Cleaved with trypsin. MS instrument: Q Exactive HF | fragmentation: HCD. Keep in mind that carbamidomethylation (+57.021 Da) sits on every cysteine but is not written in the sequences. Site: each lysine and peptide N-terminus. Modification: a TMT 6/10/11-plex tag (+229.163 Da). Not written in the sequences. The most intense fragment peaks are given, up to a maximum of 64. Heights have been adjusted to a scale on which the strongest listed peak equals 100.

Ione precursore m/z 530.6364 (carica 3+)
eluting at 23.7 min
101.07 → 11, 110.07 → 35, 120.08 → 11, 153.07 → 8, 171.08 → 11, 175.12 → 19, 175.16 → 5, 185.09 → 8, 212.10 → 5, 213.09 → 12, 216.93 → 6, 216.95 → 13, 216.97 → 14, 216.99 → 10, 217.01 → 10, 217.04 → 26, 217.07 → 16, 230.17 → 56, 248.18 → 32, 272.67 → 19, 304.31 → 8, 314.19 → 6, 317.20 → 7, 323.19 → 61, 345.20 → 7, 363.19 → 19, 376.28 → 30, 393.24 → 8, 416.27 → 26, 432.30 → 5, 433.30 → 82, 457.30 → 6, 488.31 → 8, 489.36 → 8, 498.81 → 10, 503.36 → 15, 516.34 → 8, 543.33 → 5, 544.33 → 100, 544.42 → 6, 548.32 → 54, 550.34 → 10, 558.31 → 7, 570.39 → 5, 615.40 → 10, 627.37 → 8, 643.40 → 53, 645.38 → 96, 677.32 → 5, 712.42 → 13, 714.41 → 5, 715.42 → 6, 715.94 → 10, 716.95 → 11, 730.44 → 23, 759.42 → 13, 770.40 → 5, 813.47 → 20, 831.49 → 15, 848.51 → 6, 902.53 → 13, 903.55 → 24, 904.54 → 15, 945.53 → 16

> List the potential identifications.
SVQVSTNPDGK (99%)

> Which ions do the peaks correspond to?
101.07  imm(Q)
185.09  int PD-28
212.10  int NP
213.09  int PD
230.17  whole tag
314.19  y4-18^2
317.20  b1
323.19  y4^2
376.28  y1
416.27  b2
433.30  y2
516.34  a3
544.33  b3
548.32  y3
615.40  a4
627.37  y4-18
643.40  b4
645.38  y4
712.42  b5-18
730.44  b5
759.42  y5
813.47  b6-18
945.53  b7